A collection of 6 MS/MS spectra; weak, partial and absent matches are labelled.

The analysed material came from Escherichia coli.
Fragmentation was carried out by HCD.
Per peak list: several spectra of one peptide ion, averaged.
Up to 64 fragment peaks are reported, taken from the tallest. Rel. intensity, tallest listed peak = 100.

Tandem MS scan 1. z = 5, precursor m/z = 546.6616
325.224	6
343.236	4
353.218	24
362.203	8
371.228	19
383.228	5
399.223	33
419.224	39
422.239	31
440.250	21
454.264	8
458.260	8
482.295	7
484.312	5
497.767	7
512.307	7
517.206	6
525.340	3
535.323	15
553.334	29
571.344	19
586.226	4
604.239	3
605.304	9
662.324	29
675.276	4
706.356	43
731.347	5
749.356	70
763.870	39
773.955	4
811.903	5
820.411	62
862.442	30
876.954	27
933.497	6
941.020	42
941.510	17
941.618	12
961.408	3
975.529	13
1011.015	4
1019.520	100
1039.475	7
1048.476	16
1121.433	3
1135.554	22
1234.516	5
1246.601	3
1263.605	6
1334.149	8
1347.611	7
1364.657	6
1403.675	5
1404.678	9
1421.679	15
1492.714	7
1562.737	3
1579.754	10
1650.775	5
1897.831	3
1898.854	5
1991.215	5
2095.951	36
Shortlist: {"VATVSLPRS[Phospho]CAAAGTEC[Carbamidomethyl]LISGWGNTK": 0.60, "VATVSLPRSCAAAGT[Phospho]EC[Carbamidomethyl]LISGWGNTK": 0.30}
Interpreted peaks (first sequence): 362.203: y3, 419.224: y4, 605.304: y5, 662.324: y6, 749.356: y7, 862.442: y8, 975.529: y9, 1135.554: y10, 371.228: b4, 458.260: b5, 571.344: b6, 731.347: y7-18, 353.218: b4-18, 440.250: b5-18, 553.334: b6-18, 1347.611: b14-17, 343.236: a4

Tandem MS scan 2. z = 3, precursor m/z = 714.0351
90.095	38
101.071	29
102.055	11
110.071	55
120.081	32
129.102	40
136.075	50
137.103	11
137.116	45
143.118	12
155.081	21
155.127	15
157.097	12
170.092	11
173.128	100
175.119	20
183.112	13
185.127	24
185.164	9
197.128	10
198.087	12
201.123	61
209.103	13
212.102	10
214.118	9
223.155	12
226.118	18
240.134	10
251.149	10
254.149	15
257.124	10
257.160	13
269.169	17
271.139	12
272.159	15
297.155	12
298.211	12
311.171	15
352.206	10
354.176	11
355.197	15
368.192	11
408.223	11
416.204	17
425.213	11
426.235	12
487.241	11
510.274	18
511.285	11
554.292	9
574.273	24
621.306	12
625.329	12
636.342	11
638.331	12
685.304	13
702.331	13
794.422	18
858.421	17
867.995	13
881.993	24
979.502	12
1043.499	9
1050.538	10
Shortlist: {"SLATAAGAVAGGVAGQGVQSAM[Oxidation]NK[Label:13C(6)15N(2)]": 0.90}
Elemental formula: C81[13C]6H150N26[15N]2O32S | Backbone bonds with an ion: 10 of 23
Interpreted peaks: 155.127: y1, 269.169: y2, 416.204: y3, 487.241: y4, 574.273: y5, 702.331: y6, 858.421: y8, 1043.499: y10, 201.123: b2, 272.159: b3, 137.116: y1-18, 352.206: y3-64, 510.274: y5-64, 638.331: y6-64, 685.304: y6-17, 794.422: y8-64, 979.502: y10-64, 1050.538: y11-64, 183.112: b2-18, 254.149: b3-18, 355.197: b4-18, 426.235: b5-18, 554.292: b7-18, 625.329: b8-18, 173.128: a2, 214.118: int. GGV, 257.124: int. AGQ, 271.139: int. AAGA, 101.071: imm(Q), 511.285: y5-64 M+1

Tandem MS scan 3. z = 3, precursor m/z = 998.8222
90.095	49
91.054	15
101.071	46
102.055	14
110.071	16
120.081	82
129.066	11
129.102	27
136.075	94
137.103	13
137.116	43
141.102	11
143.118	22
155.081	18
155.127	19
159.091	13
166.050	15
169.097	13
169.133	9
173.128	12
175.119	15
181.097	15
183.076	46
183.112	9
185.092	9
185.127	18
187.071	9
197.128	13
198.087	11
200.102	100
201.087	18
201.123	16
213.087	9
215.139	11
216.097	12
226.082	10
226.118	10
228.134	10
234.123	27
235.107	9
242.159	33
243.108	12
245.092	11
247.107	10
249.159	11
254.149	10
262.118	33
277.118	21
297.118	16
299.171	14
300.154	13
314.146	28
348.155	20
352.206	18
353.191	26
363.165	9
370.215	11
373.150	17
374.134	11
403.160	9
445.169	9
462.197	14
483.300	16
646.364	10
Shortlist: {"AQNF[Deamidated]EAVAQYQ[Deamidated]FDFGLRPSLAYLQSK[Deamidated]": 0.20, "AQNF[Deamidated]EAVAQ[Deamidated]YQFDFGLRPSLAYLQSK[Deamidated]": 0.20, "AQNF[Deamidated]EAVAQYQFDFGLRPSLAYLQ[Deamidated]SK[Deamidated]": 0.20}
Interpreted peaks (first sequence): 200.102: b2, 314.146: b3, 462.197: b4, 183.076: b2-17, 297.118: b3-17, 445.169: b4-17, 299.171: int. VAQ, 300.154: int. EAV, 363.165: int. AQY, 101.071: imm(Q), 102.055: imm(E), 120.081: imm(F), 136.075: imm(Y)

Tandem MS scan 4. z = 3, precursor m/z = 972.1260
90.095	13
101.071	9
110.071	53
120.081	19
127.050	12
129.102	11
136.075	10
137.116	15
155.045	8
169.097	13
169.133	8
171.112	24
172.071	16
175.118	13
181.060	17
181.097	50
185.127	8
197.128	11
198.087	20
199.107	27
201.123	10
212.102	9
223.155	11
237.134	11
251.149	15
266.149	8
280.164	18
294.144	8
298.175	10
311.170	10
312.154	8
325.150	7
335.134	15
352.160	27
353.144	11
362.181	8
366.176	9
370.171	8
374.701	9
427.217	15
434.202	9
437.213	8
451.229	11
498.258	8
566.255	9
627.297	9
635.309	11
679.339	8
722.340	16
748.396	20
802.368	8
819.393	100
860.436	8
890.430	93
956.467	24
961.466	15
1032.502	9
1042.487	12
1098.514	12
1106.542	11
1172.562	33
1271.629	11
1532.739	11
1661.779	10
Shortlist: {"GNPTVEAEVH[Acetyl]LEGGFVGM[Oxidation]AAAPSGASTGSR": 0.90}
Elemental formula: C122H192N36O45S | Backbone bonds with an ion: 9 of 29
Interpreted peaks: 175.118: y1, 635.309: y7, 722.340: y8, 819.393: y9, 890.430: y10, 961.466: y11, 1032.502: y12, 172.071: b2, 370.171: b4, 802.368: y9-17, 1271.629: y15-64, 1532.739: y18-64, 155.045: b2-17, 352.160: b4-18, 353.144: b4-17, 451.229: b5-18, 1172.562: b11-17, 1661.779: b16-17, 169.097: int. AP, 171.112: int. PT-28, 181.097: int. PT-18, 199.107: int. PT, 201.123: int. TV, 212.102: int. NP, 280.164: int. PTV-18, 298.175: int. PTV, 311.170: int. AAAP, 427.217: int. PTVE, 498.258: int. PTVEA, 627.297: int. PTVEAE, 110.071: imm(H), 120.081: imm(F)

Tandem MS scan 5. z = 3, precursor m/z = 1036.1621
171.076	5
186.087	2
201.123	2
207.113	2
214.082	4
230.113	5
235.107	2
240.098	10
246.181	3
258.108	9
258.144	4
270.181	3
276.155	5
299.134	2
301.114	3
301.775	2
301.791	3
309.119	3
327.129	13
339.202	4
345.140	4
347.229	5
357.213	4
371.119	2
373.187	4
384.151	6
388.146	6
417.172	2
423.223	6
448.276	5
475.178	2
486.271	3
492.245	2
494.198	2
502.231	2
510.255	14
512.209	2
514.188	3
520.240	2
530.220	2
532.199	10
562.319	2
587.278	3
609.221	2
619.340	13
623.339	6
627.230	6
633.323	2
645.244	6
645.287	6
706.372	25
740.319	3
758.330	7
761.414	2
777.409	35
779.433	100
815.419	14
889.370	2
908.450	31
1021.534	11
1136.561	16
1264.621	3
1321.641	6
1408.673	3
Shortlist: {"AVLM[Oxidation]MFFPQLAM[Oxidation]AAGSSGQDLMASGNTTVK": 0.40, "AVLMM[Oxidation]FFPQLAM[Oxidation]AAGSSGQDLMASGNTTVK": 0.35, "AVLM[Oxidation]M[Oxidation]FFPQLAMAAGSSGQDLMASGNTTVK": 0.15}
Interpreted peaks (first sequence): 246.181: y2, 347.229: y3, 448.276: y4, 562.319: y5, 619.340: y6, 706.372: y7, 777.409: y8, 908.450: y9, 1021.534: y10, 1136.561: y11, 1264.621: y12, 1321.641: y13, 1408.673: y14, 301.114: int. GQD, 339.202: int. PQL, 373.187: int. FPQ, 388.146: int. SGQD, 486.271: int. FPQL

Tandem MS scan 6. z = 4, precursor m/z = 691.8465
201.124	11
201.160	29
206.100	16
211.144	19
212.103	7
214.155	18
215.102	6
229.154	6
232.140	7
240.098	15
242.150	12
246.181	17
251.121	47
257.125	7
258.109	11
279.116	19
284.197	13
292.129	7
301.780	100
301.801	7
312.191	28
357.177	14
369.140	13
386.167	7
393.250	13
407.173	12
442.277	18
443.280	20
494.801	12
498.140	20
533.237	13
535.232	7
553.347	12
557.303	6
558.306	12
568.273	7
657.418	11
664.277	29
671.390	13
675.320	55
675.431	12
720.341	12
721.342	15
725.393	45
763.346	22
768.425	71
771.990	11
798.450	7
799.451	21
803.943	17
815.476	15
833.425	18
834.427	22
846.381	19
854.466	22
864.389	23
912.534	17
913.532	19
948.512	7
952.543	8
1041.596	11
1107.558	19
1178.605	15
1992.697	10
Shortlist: {"MFQQEVT[Phospho]ITAPNGLHTRPAAQFVK": 0.55, "MFQQEVTIT[Phospho]APNGLHTRPAAQFVK": 0.35}
Interpreted peaks (first sequence): 246.181: y2, 393.250: y3, 768.425: y14(2+), 803.943: y15(2+), 854.466: y16(2+), 279.116: b2, 407.173: b3, 535.232: b4, 664.277: b5, 763.346: b6, 229.154: y2-17, 846.381: b7-98, 251.121: a2, 357.177: int. QEV, 386.167: int. QQE, 533.237: int. FQQE